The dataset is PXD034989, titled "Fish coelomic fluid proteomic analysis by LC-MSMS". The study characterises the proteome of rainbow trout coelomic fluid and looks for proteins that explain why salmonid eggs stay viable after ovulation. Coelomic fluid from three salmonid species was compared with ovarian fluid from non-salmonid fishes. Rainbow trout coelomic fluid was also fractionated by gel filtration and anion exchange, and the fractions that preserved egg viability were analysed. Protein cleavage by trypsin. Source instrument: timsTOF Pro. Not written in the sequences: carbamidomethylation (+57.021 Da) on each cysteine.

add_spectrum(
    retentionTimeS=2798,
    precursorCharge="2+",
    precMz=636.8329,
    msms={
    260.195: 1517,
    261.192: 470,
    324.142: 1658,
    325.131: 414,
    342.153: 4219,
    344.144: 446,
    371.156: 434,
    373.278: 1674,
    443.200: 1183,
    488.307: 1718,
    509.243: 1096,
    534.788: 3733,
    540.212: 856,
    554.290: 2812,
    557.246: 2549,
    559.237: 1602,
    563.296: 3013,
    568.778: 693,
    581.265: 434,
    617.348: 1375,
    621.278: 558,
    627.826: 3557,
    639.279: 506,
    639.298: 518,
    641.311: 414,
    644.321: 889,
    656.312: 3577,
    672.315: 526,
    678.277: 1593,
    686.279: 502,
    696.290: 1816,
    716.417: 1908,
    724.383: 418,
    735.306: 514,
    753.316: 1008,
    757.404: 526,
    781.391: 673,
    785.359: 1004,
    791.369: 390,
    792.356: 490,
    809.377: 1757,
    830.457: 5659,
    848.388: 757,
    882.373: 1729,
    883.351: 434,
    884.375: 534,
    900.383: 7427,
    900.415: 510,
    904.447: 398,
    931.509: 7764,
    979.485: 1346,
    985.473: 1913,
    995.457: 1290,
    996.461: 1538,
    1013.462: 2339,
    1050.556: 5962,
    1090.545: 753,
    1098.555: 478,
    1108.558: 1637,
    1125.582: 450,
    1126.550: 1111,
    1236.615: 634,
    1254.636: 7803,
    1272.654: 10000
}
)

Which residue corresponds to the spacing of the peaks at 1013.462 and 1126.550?
Observed 113.088, residue mass 113.084, matched to leucine or isoleucine (L/I).

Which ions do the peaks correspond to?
{"y2 +LK": 260.195, "y3 +L": 373.278, "y4 +D": 488.307, "y5 +E": 617.348, "y6 +V": 716.417, "y7 +N": 830.457, "y8 +T": 931.509, "y9²⁺ +H": 534.788, "y10 +G": 1125.582, "y10²⁺": 563.296, "b3 +FGH": 342.153, "b4 +T": 443.200, "b5 +N": 557.246, "b6 +V": 656.312, "b7 +E": 785.359, "b8 +D": 900.383, "b9 +L": 1013.462, "b10 +L": 1126.550, "y9-H2O": 1050.556, "y10-H2O²⁺": 554.290, "b3-H2O": 324.142, "b5-NH3": 540.212, "b8-H2O": 882.373, "b8-NH3": 883.351, "b9-H2O": 995.457, "a9": 985.473, "a10": 1098.555, "precursor-H2O²⁺": 627.826, "precursor": 1272.654, "int VED": 344.144, "b9-H2O 13C": 996.461}

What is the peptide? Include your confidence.
  FGHTNVEDLLK (99%)

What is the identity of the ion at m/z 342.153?
m/z 342.153: b3, the first 3 residues (FGH), charge 1+.